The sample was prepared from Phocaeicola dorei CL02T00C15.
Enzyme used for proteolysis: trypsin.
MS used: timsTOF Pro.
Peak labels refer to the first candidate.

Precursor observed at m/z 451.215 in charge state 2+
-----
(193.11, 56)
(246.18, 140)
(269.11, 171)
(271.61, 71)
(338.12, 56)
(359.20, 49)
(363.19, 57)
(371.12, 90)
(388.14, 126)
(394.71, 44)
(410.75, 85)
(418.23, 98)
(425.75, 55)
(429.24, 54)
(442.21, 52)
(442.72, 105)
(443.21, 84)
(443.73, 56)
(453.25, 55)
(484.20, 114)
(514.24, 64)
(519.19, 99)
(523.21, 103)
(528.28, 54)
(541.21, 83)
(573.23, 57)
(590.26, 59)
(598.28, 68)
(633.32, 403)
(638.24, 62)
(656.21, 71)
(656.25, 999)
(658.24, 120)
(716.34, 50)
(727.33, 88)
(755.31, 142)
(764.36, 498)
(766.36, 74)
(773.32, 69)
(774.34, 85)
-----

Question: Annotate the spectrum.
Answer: 246.18 [y2] | 418.23 [y4] | 633.32 [y6] | 764.36 [y7] | 269.11 [b2] | 484.20 [b4] | 541.21 [b5] | 656.25 [b6] | 755.31 [b7] | 528.28 [y5-H2O] | 523.21 [b5-H2O] | 638.24 [b6-H2O] | 442.21 [p-H2O++] | 388.14 [internal SQGD]

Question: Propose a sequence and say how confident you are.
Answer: HMSQGDVK (very high)

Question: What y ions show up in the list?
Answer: y2, y4, y6 and y7.